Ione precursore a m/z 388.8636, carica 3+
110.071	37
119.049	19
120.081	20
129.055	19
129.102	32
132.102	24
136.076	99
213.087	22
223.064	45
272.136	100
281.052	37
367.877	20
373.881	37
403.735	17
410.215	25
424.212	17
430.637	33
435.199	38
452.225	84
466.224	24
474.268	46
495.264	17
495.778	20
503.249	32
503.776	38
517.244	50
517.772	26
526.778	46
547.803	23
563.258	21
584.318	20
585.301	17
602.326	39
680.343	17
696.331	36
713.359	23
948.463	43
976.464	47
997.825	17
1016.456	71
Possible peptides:
  RDYQQREGI [confident, 99%]
PTMs: none | Calculated mass: 1163.5683 Da | Error: +0.5 ppm | Bond coverage: 7 of 8 | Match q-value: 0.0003 | From protein: Programmed cell death protein 2-like (PDCD2L, Q9BRP1) | Protein's organism: Homo sapiens | Precursor neutral mass: 1163.569 Da | Order taken from the database: R1-D2
Labelled peaks: y_1 = 132.102, Imm-Y = 136.076, b_2 = 272.136, b_6^2 = 424.212, b_3 = 435.199, y_4 = 474.268, b_8^2 = 517.244, b_4 = 563.258, y_5-H2O = 584.318, y_5-NH3 = 585.301, y_5 = 602.326, y_6-NH3 = 713.359, a_7 = 948.463, b_7 = 976.464, b_8-NH3 = 1016.456

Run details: The sample is from Homo sapiens. Recorded for this sample: material: primary tumor tissue (large intestine); clinical group: colorectal adenocarcinoma; extract: HLA class I peptides (W6/32 immunoprecipitation). The spectra come from peptides that were not subjected to protease digestion. The data come from Orbitrap Ascend.